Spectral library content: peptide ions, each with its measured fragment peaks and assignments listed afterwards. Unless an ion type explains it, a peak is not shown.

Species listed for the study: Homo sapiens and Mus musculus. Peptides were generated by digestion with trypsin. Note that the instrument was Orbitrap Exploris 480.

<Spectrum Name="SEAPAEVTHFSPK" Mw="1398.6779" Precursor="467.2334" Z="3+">
<peak_mz>129.102 141.102 147.112 169.097 189.087 201.086 207.112 217.081 226.154 235.107 244.165 288.119 298.139 331.197 338.181 358.690 369.176 371.529 372.165 386.183 397.208 408.224 460.254 463.739 472.744 473.212 478.265 508.264 547.783 548.288 556.789 615.325 635.314 716.372 815.439 926.468 944.481 997.509 1015.519 1112.572</peak_mz>
<int>0.23 0.43 0.09 0.41 0.98 0.08 0.06 1.00 0.06 0.09 0.28 0.07 0.21 0.16 0.03 0.03 0.03 0.14 0.03 0.06 0.06 0.03 0.03 0.05 0.04 0.05 0.10 0.09 0.04 0.04 0.26 0.10 0.04 0.23 0.16 0.04 0.19 0.03 0.29 0.02</int>
<ion>"y1-H2O" "int(AP-CO)" "y1" "int(AP)" "a2" "int(EA)" "int(FS-CO)" "b2" "y2-H2O" "int(FS)" "y2" "b3" "int(EAP)" "y3" "int(VTH)" "y6^2" "int(EAPA)" "y10^3" "int(HFS)" "int(THF)" "int(PAEV)" "y7^2" "y4-H2O" "y8-H2O^2" "y8^2" "int(THFS)" "y4" "y9^2" "y10-H2O^2" "y10-H2O^2+i" "y10^2" "y5" "int(PAEVTH)" "y6" "y7" "y8-H2O" "y8" "y9-H2O" "y9" "y10"</ion>
</Spectrum>
Conf.: secure